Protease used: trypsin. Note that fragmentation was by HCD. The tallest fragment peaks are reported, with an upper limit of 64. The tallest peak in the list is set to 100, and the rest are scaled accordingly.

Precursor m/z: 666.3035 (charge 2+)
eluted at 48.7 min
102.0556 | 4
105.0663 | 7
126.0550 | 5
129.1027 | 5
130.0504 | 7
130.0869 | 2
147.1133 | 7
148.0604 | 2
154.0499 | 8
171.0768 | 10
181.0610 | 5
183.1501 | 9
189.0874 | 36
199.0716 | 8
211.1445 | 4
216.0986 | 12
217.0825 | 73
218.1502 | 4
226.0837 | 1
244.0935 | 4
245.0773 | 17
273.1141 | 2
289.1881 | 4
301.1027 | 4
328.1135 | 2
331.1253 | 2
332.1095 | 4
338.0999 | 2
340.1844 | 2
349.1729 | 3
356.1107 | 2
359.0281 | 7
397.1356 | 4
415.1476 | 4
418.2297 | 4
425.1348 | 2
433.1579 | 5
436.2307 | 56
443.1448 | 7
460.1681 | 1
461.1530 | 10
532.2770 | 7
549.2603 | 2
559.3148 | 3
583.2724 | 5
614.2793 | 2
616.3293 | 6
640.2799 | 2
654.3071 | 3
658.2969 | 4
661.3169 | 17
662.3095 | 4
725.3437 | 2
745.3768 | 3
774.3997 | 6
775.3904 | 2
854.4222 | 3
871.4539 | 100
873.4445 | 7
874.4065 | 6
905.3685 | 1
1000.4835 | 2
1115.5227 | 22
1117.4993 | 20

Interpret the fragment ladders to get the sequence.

The precursor appears at m/z 666.3035 with charge 2+; its neutral mass is 1330.592 Da.

The y series is read from the C-terminus and starts from water plus a proton (19.018):
y1 147.1133: +128.0955 = K
y2 218.1502: +71.0369 = A
y3 289.1881: +71.0379 = A
y4 418.2297: +129.0416 = E
y5 532.2770: +114.0473 = N
y6 661.3169: +129.0399 = E
y7 774.3997: +113.0828 = L/I
y8 871.4539: +97.0542 = P
y10 1115.5227: +244.0688 = possibly D + E, or M(+15.99) + P
Subtract the last y ion from the whole peptide (MH+): 216.08 = possibly D + T, or E + S

Starting from a proton (1.007), the b series reads from the N-terminus:
b2 217.0825: +216.0752 = possibly D + T, or E + S
b3 332.1095: +115.0270 = possibly D
b4 461.1530: +129.0435 = E

The steps fix [216.0752][115.0270]EPLENEAAK, where a mass stands for residues that they leave open. Read L as L or I.

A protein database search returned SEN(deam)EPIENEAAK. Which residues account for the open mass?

The gap of 216.0752 is SE, calculated 216.075.
The gap of 115.0270 is N(deam), calculated 115.027.
Its calculated mass is 1330.589 Da, and the precursor gives 1330.592.

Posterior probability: 99%
Ion assignments:
147.1133 y1 +K
218.1502 y2 +A
289.1881 y3 +A
418.2297 y4 +E
532.2770 y5 +N
661.3169 y6 +E
774.3997 y7 +I
871.4539 y8 +P
436.2307 y8 2+
1115.5227 y10 +N(deam)E
217.0825 b2 +SE
332.1095 b3 +N(deam)
461.1530 b4 +E
129.1027 y1-H2O
130.0869 y1-NH3
854.4222 y8-NH3
549.2603 y10-H2O 2+
614.2793 y11-NH3 2+
199.0716 b2-H2O
443.1448 b4-H2O
189.0874 a2
433.1579 a4
183.1501 internal-PI-CO
211.1445 internal-PI
216.0986 internal-EN-CO
226.0837 internal-EN-H2O
244.0935 internal-EN
245.0773 internal-EN(deam)
583.2724 internal-PIENE
654.3071 internal-PIENEA
102.0556 E immonium